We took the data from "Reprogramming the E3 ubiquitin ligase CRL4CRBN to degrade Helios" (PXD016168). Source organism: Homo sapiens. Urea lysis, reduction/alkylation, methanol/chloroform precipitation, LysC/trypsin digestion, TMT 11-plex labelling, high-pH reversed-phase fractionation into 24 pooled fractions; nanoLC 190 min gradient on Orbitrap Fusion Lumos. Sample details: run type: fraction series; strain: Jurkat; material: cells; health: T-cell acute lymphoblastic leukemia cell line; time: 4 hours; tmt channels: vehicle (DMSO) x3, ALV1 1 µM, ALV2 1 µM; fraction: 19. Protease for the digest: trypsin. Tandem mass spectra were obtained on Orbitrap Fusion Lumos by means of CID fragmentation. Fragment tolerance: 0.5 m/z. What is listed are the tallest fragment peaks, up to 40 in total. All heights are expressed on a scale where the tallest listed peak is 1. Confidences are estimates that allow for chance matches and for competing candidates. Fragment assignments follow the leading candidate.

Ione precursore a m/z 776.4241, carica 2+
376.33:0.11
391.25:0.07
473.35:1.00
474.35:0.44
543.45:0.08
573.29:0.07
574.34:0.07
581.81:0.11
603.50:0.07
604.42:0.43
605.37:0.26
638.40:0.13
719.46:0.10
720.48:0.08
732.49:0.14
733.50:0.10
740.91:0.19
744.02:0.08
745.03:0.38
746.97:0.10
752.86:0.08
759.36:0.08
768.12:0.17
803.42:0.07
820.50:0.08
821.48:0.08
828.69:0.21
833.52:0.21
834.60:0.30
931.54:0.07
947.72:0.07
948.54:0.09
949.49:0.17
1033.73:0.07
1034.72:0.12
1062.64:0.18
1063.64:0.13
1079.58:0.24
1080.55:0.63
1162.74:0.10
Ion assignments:
y1 +K[TMT6plex]: 376.33
y2 +P: 473.35
y3 +M: 604.42
y4 +Q: 732.49
y5 +T: 833.52
y7 +SL: 1033.73
b3 +NYI: 391.25
b6 +QSL: 719.46
b7 +T: 820.50
b8 +Q: 948.54
b9 +M: 1079.58
b7-NH3: 803.42
b8-NH3: 931.54
b9-NH3: 1062.64
y2 iso1: 474.35
b9-NH3 iso1: 1063.64
Peptide matches:
- NYIQSLTQMPK[TMT6plex] - near certain
Mods: a TMT 6/10/11-plex tag on K11
Elemental formula: C66[13C]4H115N16[15N]O20S
Calculated mass: 1550.8330 Da
Precursor mass error: +0.4 ppm
Bond coverage: 7 of 10
From protein: Mitogen-activated protein kinase 14 (MAPK14, Q16539)
Species: Homo sapiens
Order not fixed by the main ion series: N1-I3, S5-L6